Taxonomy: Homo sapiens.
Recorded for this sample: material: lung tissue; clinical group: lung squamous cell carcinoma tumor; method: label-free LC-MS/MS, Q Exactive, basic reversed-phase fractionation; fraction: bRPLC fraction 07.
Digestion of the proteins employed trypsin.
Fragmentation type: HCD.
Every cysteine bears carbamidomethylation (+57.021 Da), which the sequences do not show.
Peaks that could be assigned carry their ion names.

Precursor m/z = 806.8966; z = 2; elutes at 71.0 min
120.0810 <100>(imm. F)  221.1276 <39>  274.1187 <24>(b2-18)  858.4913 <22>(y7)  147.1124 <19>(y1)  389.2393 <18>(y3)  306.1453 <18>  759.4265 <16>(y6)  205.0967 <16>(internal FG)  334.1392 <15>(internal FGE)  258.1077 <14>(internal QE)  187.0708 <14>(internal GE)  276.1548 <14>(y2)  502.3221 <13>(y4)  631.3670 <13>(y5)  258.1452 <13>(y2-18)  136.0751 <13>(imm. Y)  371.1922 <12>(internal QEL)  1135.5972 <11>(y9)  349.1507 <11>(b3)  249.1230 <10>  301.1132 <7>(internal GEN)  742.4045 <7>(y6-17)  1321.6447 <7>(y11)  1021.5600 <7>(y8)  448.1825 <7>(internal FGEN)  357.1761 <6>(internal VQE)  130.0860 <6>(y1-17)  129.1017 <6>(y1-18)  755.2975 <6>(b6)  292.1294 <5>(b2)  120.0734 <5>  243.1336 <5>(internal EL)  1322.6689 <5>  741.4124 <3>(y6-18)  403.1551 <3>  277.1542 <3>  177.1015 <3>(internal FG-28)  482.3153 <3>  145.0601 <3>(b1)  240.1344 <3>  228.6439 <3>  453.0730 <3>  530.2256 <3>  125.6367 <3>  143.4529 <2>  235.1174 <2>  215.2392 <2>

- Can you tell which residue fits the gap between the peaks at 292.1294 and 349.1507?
  The residue mass of glycine (G) is 57.0215, which matches the gap of 57.0213.

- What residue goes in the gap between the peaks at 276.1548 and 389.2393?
  The spacing of 113.0845 matches leucine or isoleucine (L/I), whose residue mass is 113.0841.

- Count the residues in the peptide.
  A total of 13 residues.

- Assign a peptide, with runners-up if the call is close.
    [Carbamyl]-TFGENYVQELLEK	very strong

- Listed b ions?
  b1, b2, b3 and b6.